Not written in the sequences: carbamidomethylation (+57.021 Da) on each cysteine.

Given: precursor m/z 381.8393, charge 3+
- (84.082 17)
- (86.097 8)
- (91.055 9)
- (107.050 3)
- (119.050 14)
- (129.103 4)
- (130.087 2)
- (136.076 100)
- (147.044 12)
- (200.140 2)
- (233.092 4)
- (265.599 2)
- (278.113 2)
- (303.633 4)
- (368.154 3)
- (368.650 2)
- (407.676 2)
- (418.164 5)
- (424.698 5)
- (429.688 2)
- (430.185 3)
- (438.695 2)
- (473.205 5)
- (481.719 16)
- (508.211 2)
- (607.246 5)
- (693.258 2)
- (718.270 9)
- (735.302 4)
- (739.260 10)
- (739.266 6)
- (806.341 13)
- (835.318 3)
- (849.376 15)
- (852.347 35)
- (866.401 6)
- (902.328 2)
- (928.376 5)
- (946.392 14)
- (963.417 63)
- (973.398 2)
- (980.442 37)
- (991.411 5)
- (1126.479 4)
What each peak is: nothing assigned
Sequence: unidentified

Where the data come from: Species sampled: Sordaria macrospora. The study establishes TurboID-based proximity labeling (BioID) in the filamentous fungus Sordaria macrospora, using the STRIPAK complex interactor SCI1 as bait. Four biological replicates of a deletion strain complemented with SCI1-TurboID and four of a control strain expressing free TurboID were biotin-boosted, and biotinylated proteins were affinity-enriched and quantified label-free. Recorded for this sample: material: mycelium; medium: Sordaria Westergaard's medium with 50 nM biotin and 40 mg/L arginine; time: 4 days growth; treatment: biotin boost 10 µM, 30 min; extract: biotin affinity purification (Strep-Tactin). The digestion used trypsin. MS instrument: Q Exactive HF. Fragment m/z values are singly charged equivalents where a charge could be assigned, and as recorded otherwise.